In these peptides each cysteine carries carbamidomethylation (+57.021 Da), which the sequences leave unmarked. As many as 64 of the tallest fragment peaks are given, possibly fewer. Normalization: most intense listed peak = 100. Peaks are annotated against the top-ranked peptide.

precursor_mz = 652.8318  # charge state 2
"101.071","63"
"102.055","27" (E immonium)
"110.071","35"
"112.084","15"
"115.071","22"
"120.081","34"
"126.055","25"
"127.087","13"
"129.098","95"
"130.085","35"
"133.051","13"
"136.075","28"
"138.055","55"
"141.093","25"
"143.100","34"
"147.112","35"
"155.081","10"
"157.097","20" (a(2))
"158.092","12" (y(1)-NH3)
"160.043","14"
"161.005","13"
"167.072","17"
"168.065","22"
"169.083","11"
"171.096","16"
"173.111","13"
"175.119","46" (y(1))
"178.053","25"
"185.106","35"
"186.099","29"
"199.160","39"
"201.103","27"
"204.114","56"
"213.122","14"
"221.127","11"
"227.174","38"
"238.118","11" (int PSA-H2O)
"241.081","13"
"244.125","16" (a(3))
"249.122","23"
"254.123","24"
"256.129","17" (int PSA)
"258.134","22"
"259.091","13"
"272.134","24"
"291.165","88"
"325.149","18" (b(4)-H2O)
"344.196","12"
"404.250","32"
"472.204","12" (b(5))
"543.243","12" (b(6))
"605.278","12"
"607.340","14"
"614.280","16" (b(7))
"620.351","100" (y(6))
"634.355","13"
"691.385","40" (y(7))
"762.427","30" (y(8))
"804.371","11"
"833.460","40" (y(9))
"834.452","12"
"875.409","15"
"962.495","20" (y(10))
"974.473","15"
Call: SPSAEAAAPPPGPR 85%
Theoretical neutral mass: 1303.6521 Da; Precursor error: -2.3 ppm; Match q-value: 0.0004; From protein: G protein-regulated inducer of neurite outgrowth 1 (Gprin1, Q3UNH4); Residues: 691-704; Taxon: Mus musculus

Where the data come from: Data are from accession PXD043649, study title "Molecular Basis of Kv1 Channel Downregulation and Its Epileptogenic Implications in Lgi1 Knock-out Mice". Organism(s): Mus musculus. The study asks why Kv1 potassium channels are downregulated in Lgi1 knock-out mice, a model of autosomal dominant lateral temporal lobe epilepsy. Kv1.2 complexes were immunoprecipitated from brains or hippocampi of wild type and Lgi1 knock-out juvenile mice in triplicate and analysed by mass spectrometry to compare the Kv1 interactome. Digestion: trypsin. Measured on Q Exactive.